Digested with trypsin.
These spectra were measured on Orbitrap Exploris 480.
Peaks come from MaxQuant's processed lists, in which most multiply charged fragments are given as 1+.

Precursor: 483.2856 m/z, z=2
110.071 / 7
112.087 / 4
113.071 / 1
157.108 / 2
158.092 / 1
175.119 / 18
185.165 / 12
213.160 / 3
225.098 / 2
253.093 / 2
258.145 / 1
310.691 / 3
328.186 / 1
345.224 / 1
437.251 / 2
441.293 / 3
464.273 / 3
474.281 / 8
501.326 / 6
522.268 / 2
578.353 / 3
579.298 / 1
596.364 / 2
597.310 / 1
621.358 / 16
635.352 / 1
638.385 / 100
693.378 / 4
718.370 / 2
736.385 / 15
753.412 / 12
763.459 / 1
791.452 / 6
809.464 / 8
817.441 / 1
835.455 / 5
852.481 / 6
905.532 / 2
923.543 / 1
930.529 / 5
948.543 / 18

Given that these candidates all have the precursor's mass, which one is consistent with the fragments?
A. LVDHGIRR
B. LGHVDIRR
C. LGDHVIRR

A (LVDHGIRR).

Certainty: 99%
Fragment matches:
175.119 → y1 +R
501.326 → y4 +GIR
638.385 → y5 +H
753.412 → y6 +D
852.481 → y7 +V
213.160 → b2 +LV
328.186 → b3 +D
522.268 → b5 +HG
635.352 → b6 +I
791.452 → b7 +R
157.108 → y1-H2O
158.092 → y1-NH3
621.358 → y5-NH3
736.385 → y6-NH3
835.455 → y7-NH3
185.165 → a2
763.459 → a7
474.281 → prec-H2O²⁺
225.098 → internal DH-CO
253.093 → internal DH
464.273 → internal HGIR
110.071 → imm. H
112.087 → imm. R-NH3